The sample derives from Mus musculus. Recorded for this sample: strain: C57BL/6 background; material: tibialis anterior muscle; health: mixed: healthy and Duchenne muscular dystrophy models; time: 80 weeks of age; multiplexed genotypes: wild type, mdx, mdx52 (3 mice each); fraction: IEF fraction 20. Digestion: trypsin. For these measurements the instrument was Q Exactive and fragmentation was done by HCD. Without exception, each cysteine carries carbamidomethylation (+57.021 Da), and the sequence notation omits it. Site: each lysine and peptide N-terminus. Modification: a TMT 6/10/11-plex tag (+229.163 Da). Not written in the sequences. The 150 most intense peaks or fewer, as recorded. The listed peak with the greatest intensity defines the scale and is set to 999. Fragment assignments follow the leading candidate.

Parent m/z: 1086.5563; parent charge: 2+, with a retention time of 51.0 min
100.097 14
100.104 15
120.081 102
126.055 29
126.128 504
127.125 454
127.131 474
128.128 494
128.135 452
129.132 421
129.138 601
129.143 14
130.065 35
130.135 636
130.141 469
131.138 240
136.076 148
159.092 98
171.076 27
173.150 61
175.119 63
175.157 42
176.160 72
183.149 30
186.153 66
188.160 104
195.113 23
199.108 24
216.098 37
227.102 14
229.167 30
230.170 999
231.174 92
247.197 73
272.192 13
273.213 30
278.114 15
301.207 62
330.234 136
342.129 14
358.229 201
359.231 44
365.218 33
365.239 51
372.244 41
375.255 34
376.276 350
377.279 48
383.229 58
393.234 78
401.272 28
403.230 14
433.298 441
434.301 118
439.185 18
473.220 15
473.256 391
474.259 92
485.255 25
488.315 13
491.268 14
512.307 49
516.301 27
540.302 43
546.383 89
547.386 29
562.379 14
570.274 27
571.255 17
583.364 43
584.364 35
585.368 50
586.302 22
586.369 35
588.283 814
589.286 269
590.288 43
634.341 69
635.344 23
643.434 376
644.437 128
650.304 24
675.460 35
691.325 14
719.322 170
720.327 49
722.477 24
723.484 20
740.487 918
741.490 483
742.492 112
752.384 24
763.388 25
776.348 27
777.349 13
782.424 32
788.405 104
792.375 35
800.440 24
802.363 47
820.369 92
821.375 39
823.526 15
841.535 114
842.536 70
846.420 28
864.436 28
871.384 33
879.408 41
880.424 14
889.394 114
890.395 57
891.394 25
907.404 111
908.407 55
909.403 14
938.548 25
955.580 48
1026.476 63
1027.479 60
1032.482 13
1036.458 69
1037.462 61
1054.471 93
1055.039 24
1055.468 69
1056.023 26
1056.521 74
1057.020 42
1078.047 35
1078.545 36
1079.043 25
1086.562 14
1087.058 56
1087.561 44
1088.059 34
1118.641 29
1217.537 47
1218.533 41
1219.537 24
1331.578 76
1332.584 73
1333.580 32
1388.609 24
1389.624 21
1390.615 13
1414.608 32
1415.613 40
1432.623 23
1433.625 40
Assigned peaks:
  376.28 y1
  433.30 y2
  546.38 y3
  643.43 y4
  740.49 y5
  841.54 y6
  955.58 y7
  1118.64 y8
  358.23 b1
  473.26 b2
  588.28 b3
  719.32 b4
  820.37 b5
  907.40 b6
  1054.47 b7
  1217.54 b8
  1331.58 b9
  1432.62 b10
  823.53 y6-18
  938.55 y7-17
  570.27 b3-18
  571.26 b3-17
  802.36 b5-18
  889.39 b6-18
  1036.46 b7-18
  1414.61 b10-18
  330.23 a1
  691.33 a4
  792.38 a5
  879.41 a6
  1026.48 a7
  1078.05 precursor-17^2+
  1086.56 precursor^2+
  195.11 internal PP
  199.11 internal TP
  216.10 internal NT
  278.11 internal YN
  365.22 internal PPLG
  120.08 immonium F
  136.08 immonium Y
  230.17 intact tag
  126.13 tag reporter
  127.13 tag reporter
  127.13 tag reporter
  128.13 tag reporter
  128.14 tag reporter
  129.13 tag reporter
  129.14 tag reporter
  129.14 tag reporter
  130.14 tag reporter
  130.14 tag reporter
  131.14 tag reporter
  231.17 intact tag 13C
  359.23 b1 13C
  377.28 y1 13C
  434.30 y2 13C
  474.26 b2 13C
  547.39 y3 13C
  589.29 b3 13C
  590.29 b3 13C2
  644.44 y4 13C
  720.33 b4 13C
  741.49 y5 13C
  742.49 y5 13C2
  821.38 b5 13C
  842.54 y6 13C
  890.40 b6-18 13C
  891.39 b6-18 13C2
  908.41 b6 13C
  909.40 b6 13C2
  1027.48 a7 13C
  1037.46 b7-18 13C
  1055.47 b7 13C
  1078.55 precursor-17^2+ 13C
  1079.04 precursor-17^2+ 13C2
  1218.53 b8 13C
  1219.54 b8 13C2
  1332.58 b9 13C
  1333.58 b9 13C2
  1415.61 b10-18 13C
Call: QDDMTSFYNTPPLGK
Certainty: 99%
PTMs: only the fixed ones
Formula: C91[13C]8H152N20[15N]2O30S
Monoisotopic mass: 2171.0975 Da
Mass error: +0.3 ppm
Explained intensity: 84%
Stretches of unproven order: none